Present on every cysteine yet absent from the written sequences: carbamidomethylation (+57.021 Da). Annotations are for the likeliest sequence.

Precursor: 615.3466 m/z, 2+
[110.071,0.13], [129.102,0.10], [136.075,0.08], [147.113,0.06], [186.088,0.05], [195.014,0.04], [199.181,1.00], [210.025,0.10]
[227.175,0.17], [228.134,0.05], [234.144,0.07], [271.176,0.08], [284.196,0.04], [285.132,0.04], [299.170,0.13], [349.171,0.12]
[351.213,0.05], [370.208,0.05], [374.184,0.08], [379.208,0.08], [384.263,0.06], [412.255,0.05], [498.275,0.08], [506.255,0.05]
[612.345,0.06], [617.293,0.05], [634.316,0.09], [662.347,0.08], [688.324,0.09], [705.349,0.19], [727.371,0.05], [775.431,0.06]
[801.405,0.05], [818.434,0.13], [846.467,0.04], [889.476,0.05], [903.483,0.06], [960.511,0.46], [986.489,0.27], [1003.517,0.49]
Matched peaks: y1 147.113, y2 234.144, y3 349.171, y4 506.255, y5 634.316, y6 705.349, y7 818.434, y8 889.476, y10 1003.517, b2 227.175, b3 284.196, b5 412.255, y1-18 129.102, y5-17 617.293, y6-17 688.324, y7-17 801.405, y10-17 986.489, a2 199.181, a5 384.263, int. GGA 186.088, int. IGG 228.134, int. IGGA 299.170
Best hit: LIGGALAQR[Deamidated]DSK
Match confidence: 90%
Formula: C52H92N16O18
Measured neutral mass: 1228.679 Da
Order not fixed by the main ion series: none

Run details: The proteins underwent trypsin digestion. Instrument: Q Exactive (fragmentation by HCD).